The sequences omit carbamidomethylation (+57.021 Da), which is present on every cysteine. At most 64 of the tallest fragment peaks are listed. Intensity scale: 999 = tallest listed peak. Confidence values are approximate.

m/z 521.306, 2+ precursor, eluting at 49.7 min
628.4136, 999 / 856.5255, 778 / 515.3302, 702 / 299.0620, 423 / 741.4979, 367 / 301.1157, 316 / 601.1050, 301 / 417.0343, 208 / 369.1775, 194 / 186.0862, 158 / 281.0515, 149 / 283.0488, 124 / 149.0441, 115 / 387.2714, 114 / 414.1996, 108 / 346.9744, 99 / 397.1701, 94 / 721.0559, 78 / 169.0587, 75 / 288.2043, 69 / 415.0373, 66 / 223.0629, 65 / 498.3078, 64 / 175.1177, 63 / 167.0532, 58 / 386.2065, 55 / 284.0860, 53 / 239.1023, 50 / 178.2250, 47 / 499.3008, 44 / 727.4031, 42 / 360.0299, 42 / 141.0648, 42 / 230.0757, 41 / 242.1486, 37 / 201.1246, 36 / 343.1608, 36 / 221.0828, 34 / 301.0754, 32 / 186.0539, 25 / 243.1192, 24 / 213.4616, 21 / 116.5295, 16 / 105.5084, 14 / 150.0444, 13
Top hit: ANDLIQVLR [almost certain]
Mods: none; Theoretical neutral mass: 1040.5978 Da; Matched intensity: 64%; Bond coverage: 7 of 8; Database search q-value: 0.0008; Protein match: RNA helicase (DmRH5, Q8MZI3); Neutral mass: 1040.597 Da; Order not shown by the fragments: A1-N2
Peak identities: 169.0587 (b2-NH3), 175.1177 (y1), 186.0862 (b2), 230.0757 (int. ND), 242.1486 (int. IQ), 284.0860 (b3-NH3), 288.2043 (y2), 301.1157 (b3), 343.1608 (int. NDL), 386.2065 (a4), 387.2714 (y3), 397.1701 (b4-NH3), 414.1996 (b4), 498.3078 (y4-NH3), 515.3302 (y4), 628.4136 (y5), 741.4979 (y6), 856.5255 (y7)

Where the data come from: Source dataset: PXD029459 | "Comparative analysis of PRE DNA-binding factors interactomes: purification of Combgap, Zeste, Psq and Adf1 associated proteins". The sample originates from Drosophila melanogaster. Experimental condition: strain: S2 cells; material: nuclear extract; extract: immunoprecipitation eluate. Cleavage enzyme: trypsin. Acquisition was done on Orbitrap Fusion Lumos.